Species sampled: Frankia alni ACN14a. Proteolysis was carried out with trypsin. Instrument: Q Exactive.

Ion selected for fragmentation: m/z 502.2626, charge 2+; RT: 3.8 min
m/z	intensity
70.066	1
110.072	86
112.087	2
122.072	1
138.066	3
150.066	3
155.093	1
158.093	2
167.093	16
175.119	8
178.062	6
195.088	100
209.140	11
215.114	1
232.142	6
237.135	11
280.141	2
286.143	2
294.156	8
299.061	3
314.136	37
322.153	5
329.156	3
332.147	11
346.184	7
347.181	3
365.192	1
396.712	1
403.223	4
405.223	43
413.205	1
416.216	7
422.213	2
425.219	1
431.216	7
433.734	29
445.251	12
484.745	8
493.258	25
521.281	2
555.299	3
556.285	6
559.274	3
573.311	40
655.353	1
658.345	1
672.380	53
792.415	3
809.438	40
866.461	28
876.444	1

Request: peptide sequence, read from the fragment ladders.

The precursor m/z of 502.2626 at charge 2+ translates to a neutral mass of 1002.511 Da.

Take water plus a proton (19.018) as the start and read the y series from the C-terminus:
y1 175.119: +156.101 = R
y2 232.142: +57.023 = G
y3 346.184: +114.042 = N
y4 445.251: +99.067 = V
y5 573.311: +128.060 = Q
y6 672.380: +99.069 = V
y7 809.438: +137.058 = H
y8 866.461: +57.023 = G
The whole peptide (MH+) lies 137.06 above the last y ion, matching H

b ions: N-terminus first, starting mass one proton (1.007):
b2 195.088: +194.081 = a gap that fits G + H (order open)
b3 332.147: +137.059 = H
b4 431.216: +99.069 = V
b5 559.274: +128.058 = Q
b6 658.345: +99.071 = V
Between the last b ion and the whole peptide (MH+ - H2O): 327.16 = an unread stretch

Match = HGHVQVNGR, mass (calc.) = 1002.511 Da.

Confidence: 0.99
Peak labels: 175.119 y1; 232.142 y2; 346.184 y3; 445.251 y4; 573.311 y5; 672.380 y6; 809.438 y7; 405.223 y7++; 866.461 y8; 433.734 y8++; 195.088 b2; 332.147 b3; 431.216 b4; 559.274 b5; 280.141 b5++; 658.345 b6; 158.093 y1-NH3; 215.114 y2-NH3; 329.156 y3-NH3; 556.285 y5-NH3; 655.353 y6-NH3; 792.415 y7-NH3; 396.712 y7-NH3++; 425.219 y8-NH3++; 314.136 b3-H2O; 413.205 b4-H2O; 167.093 a2; 403.223 a4; 493.258 p-H2O++; 209.140 int HV-CO; 237.135 int HV; 294.156 int GHV; 365.192 int HVQ; 422.213 int GHVQ; 110.072 immonium H; 112.087 immonium R-NH3